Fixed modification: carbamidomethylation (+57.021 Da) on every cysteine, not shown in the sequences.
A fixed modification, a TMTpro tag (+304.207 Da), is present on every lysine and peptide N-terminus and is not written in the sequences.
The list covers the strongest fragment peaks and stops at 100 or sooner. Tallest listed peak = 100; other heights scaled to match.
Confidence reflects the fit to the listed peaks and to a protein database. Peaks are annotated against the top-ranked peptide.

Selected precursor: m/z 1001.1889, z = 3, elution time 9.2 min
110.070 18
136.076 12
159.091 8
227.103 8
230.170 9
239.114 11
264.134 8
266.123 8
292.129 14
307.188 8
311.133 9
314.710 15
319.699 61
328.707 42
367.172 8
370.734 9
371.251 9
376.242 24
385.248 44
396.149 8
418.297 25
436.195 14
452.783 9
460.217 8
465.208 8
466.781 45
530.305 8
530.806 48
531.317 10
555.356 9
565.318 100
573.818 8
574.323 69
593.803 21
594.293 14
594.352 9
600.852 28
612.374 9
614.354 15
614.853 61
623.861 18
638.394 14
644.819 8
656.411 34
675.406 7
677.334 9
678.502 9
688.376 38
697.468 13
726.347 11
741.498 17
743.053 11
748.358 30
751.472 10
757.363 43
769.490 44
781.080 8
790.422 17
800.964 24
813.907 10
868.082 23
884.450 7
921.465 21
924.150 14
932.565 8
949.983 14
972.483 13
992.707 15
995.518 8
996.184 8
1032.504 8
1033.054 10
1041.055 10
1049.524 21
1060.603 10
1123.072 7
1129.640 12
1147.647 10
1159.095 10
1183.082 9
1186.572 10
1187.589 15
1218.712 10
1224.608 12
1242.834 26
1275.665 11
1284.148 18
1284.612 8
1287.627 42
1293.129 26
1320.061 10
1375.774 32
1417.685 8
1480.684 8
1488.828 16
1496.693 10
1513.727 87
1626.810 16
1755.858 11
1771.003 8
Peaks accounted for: y3 +TCR 436.20 | y5 +LQ 677.33 | y6 +L 790.42 | y7 +M 921.47 | y8 +Q 1049.52 | y9 +H 1186.57 | y9 2+ 593.80 | y10 +T 1287.63 | y12 +PE 1513.73 | y12 2+ 757.36 | y13 +L 1626.81 | y13 2+ 813.91 | y14 +E 1755.86 | b1 +L 418.30 | b2 +H 555.36 | b3 +T 656.41 | b3 2+ 328.71 | b4 +I 769.49 | b4 2+ 385.25 | b5 +Y 932.57 | b5 2+ 466.78 | b6 +Q 1060.60 | b6 2+ 530.81 | b7 +S 1147.65 | b7 2+ 574.32 | b8 2+ +V 623.86 | b9 +E 1375.77 | b9 2+ 688.38 | b10 +L 1488.83 | b15 2+ 1041.06 | y8-NH3 1032.50 | y12-NH3 1496.69 | y12-H2O 2+ 748.36 | y21-NH3 2+ 1284.15 | b3-H2O 638.39 | b3-H2O 2+ 319.70 | b4-H2O 751.47 | b4-H2O 2+ 376.24 | b7-H2O 1129.64 | b7-H2O 2+ 565.32 | b8-H2O 2+ 614.85 | a4 741.50 | prec-NH3 3+ 995.52 | internal PE 227.10 | internal HT 239.11 | internal YQ-CO 264.13 | internal HQ 266.12 | internal YQ 292.13 | internal THQ 367.17 | internal PETH 465.21 | imm(H) 110.07 | imm(Y) 136.08
First choice: LHTIYQSVELPETHQMLLQTCR (confidence 0.99)
Formula: C125[13C]7H214N34[15N]2O39S2 | Theoretical neutral mass: 3000.5486 Da | Explained intensity: 70% | Protein match: Short-chain specific acyl-CoA dehydrogenase, mitochondrial (ACADS, P16219) | Position in protein: 25-46 | Organism: Homo sapiens | Precursor neutral mass: 3000.545 Da

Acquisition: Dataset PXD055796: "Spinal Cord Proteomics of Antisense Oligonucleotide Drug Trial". The sample analysed here came from Homo sapiens. Sample conditions: run type: fraction series; material: spinal cord tissue; extract: high-pH reversed-phase peptide fraction; fraction: 06. The digestion used trypsin. Instrument used: Orbitrap Astral. Fragmentation used: HCD.